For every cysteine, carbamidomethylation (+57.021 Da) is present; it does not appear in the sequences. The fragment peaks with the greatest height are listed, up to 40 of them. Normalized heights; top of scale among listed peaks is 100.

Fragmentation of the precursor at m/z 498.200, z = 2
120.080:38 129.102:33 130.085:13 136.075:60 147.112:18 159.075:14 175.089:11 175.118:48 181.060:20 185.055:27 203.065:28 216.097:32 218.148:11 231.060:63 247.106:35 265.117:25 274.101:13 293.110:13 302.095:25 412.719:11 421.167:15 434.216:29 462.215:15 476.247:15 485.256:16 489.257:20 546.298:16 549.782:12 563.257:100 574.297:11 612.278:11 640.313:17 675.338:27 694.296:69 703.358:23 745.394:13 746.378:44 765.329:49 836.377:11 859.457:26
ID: DDAMECVR
Conf.: 99%
Lower-ranked matches: -
PTMs: only the fixed ones
Intensity explained: 39%
Bonds covered: 5 of 7
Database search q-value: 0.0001
From protein: COP9/Signalosome and eIF3 complex-shared subunit 1 (cif-1, Q94261)
Taxon: Caenorhabditis elegans
Precursor neutral mass: 994.385 Da
Peaks accounted for: y(1) at 175.118; a(2) at 203.065; b(2) at 231.060; a(3) at 274.101; b(3) at 302.095; y(3) at 434.216; y(4) at 563.257; y(5) at 694.296; y(6) at 765.329

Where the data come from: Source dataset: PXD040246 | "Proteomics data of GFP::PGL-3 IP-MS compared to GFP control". The sample under study is from Caenorhabditis elegans. Conditions of this sample: material: embryos; treatment: heat stress (26 °C); extract: GFP-Trap immunoprecipitation. Digestion protease: trypsin. Setup: Orbitrap Exploris 480, HCD.